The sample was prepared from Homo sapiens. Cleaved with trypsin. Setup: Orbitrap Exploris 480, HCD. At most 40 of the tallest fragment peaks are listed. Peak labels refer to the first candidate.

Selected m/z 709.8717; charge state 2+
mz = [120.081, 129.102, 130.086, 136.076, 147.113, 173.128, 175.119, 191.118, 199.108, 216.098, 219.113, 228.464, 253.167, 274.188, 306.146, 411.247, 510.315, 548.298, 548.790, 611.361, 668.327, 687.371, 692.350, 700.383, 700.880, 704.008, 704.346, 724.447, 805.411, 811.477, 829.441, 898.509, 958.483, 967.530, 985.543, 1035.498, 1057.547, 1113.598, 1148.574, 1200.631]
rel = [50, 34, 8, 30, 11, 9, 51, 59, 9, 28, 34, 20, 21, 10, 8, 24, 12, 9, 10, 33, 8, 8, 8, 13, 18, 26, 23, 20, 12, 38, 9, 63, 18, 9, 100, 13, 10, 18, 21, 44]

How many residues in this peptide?
13 residues.

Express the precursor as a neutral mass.
M = (m/z − 1.00728) × 2 = 1417.729 Da.

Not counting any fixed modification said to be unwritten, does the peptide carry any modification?
No, there is none to report.

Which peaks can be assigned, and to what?
  175.119 y(1)
  274.188 y(2)
  411.247 y(3)
  510.315 y(4)
  611.361 y(5)
  724.447 y(6)
  811.477 y(7)
  898.509 y(8)
  985.543 y(9)
  1113.598 y(10)
  1200.631 y(11)
  219.113 b(2)
  306.146 b(3)
  967.530 y(9)-18
  548.298 y(10)-18^2+
  548.790 y(10)-17^2+
  191.118 a(2)
  216.098 int SQ
  120.081 imm F

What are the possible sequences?
  AFSQSSSLTVHVR (confidence 0.99)
Probably co-isolated: LRITESEEVVSR, charge 2, m/z 709.39; its peaks: y(7) 805.411, b(7) 829.441, b(8) 958.483, y(9) 1035.498, b(9) 1057.547, y(10) 1148.574